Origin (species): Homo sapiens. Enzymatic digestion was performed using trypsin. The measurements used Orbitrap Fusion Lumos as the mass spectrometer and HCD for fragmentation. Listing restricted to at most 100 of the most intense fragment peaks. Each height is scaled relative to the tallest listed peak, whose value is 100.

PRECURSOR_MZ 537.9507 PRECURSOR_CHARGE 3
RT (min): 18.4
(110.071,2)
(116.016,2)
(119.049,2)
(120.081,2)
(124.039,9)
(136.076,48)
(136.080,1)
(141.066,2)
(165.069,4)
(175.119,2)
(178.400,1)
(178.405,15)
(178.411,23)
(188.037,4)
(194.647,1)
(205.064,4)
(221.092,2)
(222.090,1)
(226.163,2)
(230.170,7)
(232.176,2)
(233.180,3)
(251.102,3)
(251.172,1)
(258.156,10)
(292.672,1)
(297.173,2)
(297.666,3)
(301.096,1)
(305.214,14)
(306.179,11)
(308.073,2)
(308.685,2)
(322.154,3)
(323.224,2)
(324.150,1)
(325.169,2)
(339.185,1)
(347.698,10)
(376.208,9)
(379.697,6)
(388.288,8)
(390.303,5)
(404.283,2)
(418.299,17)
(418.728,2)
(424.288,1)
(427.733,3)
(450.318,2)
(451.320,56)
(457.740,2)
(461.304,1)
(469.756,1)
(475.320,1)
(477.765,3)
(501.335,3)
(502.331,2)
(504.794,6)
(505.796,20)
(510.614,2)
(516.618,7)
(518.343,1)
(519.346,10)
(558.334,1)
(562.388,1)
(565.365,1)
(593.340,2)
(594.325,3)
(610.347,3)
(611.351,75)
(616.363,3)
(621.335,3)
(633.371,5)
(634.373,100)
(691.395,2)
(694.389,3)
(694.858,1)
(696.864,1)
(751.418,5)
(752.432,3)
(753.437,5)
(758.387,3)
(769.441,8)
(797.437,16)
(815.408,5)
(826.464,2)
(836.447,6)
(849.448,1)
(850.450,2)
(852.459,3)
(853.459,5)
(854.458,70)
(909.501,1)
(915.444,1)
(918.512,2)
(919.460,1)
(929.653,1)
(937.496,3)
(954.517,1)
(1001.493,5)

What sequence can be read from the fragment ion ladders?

The precursor is at m/z 537.9507, its charge is 3+, and its neutral mass is 1610.830 Da.

The y series is read from the C-terminus and starts from water plus a proton (19.018):
y1 451.320: +432.302 = K(+304.21)
y2 611.351: +160.031 = C(+57.02)
y3 758.387: +147.036 = M(+15.99)
y4 815.408: +57.021 = G
Spacing between the final y ion and MH+: 796.43 = a gap that this step does not resolve

b ladder as read from the N-terminus, with a proton (1.007) as the base:
b1 418.299: +417.292 = L/I with the terminal +304.21
b2 519.346: +101.047 = T
b3 634.373: +115.027 = D
b4 797.437: +163.064 = Y
b5 854.458: +57.021 = G
b6 1001.493: +147.035 = M(+15.99)
Delta mass, final b ion to full peptide (MH+ minus water): 592.33 = a gap that fits C(+57.02) + K(+304.21) (order open)

The peptide assignment is (+304.21)-LTDYGM(+15.99)C(+57.02)K(+304.21), for which the calculated mass is 1610.829 Da. Note that the steps do not separate L from I.

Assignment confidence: 0.99
Labelled peaks:
- b3, 634.373
- y2, 611.351
- b5, 854.458
- y1, 451.320
- imm. Y, 136.076
- b1, 418.299
- b4, 797.437
- intact tag, 305.214
- y2++, 306.179
- b2, 519.346
- y3-CH4SO++, 347.698
- a4, 769.441
- parent-CH4SO+++, 516.618
- b5-H2O, 836.447
- y3++, 379.697
- a1, 390.303
- b6, 1001.493
- y4, 815.408
- internal GM(+15.99), 205.064
- b6-CH4SO, 937.496
- y2-NH3, 594.325
- y3, 758.387
- b3-H2O, 616.363
- y3-CH4SO, 694.389
- b2-H2O, 501.335
- y2-NH3++, 297.666
- y2-H2O, 593.340
- y1++, 226.163
- internal YG, 221.092
- a5, 826.464
- internal M(+15.99)C(+57.02), 308.073